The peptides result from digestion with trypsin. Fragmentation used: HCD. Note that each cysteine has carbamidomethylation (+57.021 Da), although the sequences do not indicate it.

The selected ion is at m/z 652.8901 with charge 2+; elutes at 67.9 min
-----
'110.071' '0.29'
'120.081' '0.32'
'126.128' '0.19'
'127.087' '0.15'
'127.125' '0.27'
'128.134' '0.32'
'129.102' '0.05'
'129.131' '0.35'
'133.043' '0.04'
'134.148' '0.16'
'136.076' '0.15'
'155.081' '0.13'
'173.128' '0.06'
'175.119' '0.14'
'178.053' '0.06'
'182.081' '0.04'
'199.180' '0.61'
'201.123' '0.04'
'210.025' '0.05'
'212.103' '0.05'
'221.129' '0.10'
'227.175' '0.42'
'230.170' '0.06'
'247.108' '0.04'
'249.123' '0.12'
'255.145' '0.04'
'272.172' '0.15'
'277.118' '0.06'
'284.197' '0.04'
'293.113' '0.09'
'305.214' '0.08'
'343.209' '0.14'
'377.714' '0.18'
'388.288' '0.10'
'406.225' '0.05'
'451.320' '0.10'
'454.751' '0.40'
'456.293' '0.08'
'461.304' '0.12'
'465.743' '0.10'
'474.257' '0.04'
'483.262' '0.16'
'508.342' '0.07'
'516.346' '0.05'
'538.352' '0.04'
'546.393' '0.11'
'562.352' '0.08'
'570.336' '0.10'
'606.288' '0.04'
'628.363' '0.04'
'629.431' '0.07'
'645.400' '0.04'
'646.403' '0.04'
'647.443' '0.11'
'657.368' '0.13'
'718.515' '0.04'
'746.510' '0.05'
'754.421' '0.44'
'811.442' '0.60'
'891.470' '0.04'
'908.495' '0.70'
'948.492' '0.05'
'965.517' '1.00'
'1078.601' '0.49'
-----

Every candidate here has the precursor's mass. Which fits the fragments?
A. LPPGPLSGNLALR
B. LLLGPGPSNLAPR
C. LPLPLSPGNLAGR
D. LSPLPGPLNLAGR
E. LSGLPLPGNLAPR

Option: B; peptide: LLLGPGPSNLAPR. Matched b and y ion counts: 1 for A, 16 for B, 1 for C, 2 for D and 6 for E.

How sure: very strong
Identified fragments:
internal GP-CO: 127.09
internal GP: 155.08
y1: 175.12
a2: 199.18
internal GPG: 212.10
b2: 227.18
y2-NH3: 255.15
y2: 272.17
internal LLG: 284.20
y3: 343.21
y7++: 377.71
y8++: 406.23
y9++: 454.75
y4: 456.29
y10-H2O++: 474.26
y10++: 483.26
y5: 570.34
y6: 657.37
y7: 754.42
y8: 811.44
y9-NH3: 891.47
y9: 908.50
y10-NH3: 948.49
y10: 965.52
y11: 1078.60